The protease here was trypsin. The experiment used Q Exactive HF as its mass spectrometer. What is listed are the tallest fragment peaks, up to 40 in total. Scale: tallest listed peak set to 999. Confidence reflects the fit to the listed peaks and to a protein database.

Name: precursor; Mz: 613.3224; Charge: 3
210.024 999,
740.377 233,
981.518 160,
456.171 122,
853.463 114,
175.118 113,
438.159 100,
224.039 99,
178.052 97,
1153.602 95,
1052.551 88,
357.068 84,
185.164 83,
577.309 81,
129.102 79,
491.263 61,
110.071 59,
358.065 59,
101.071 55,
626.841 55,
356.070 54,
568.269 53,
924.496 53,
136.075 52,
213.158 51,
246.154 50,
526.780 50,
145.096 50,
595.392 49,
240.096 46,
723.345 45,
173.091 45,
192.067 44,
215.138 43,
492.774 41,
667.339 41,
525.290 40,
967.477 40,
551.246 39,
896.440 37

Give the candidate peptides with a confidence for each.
{"QGADTLVTAGAIQSNHVR": "99%"}

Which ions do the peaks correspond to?
101.071 = a1, 110.071 = imm. H, 145.096 = internal-TA-CO, 173.091 = internal-TA, 175.118 = y1, 185.164 = internal-LV-CO, 213.158 = internal-LV, 215.138 = internal-TL, 240.096 = b3-NH3, 456.171 = b5-NH3, 491.263 = y9++, 525.290 = y4, 526.780 = y10++, 568.269 = b6-H2O, 577.309 = y11++, 626.841 = y12++, 667.339 = b7-H2O, 723.345 = y6-NH3, 740.377 = y6, 853.463 = y7, 896.440 = b10-H2O, 924.496 = y8, 967.477 = b11-H2O, 981.518 = y9, 1052.551 = y10, 1153.602 = y11